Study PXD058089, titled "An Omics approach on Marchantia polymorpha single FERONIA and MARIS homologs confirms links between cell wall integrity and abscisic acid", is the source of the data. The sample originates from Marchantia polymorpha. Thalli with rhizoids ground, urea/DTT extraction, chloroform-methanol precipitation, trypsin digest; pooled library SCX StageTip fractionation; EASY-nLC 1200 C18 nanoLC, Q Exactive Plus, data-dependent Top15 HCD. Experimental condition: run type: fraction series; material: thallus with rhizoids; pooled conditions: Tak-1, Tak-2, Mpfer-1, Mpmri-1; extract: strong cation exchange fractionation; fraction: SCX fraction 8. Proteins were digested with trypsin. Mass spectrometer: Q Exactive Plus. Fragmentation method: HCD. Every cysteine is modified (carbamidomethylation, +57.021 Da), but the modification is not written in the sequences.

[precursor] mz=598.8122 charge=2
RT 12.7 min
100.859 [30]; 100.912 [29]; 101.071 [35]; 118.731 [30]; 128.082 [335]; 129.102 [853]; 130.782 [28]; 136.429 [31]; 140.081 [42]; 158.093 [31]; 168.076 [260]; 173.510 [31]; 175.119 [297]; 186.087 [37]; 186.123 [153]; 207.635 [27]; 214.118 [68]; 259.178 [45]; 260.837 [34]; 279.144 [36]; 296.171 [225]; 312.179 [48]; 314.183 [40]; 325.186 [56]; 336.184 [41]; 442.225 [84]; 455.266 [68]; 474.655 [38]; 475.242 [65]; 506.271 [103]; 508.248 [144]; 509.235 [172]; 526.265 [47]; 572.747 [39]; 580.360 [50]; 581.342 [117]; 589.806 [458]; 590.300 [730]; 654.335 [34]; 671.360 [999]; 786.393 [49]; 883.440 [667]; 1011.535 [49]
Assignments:
* 101.071 = a1
* 158.093 = a2
* 168.076 = b2-H2O
* 175.119 = y1
* 186.087 = b2
* 186.123 = int GK
* 296.171 = b3-H2O
* 312.179 = y2
* 314.183 = b3
* 336.184 = y5^2
* 442.225 = y7^2
* 475.242 = y3
* 506.271 = y8^2
* 508.248 = b5-H2O
* 509.235 = b5-NH3
* 526.265 = b5
* 589.806 = precursor-H2O^2
* 590.300 = precursor-NH3^2
* 654.335 = y5-NH3
* 671.360 = y5
* 786.393 = y6
* 883.440 = y7
* 1011.535 = y8
Best candidate: QGKPDPVYHR [99%]
PTMs: none | Calculated mass: 1195.6098 Da | Matched intensity: 71% | Bonds covered: 7 of 9 | Neutral mass: 1195.610 Da | Residues whose order the peaks leave open: Q1-G2, P6-V7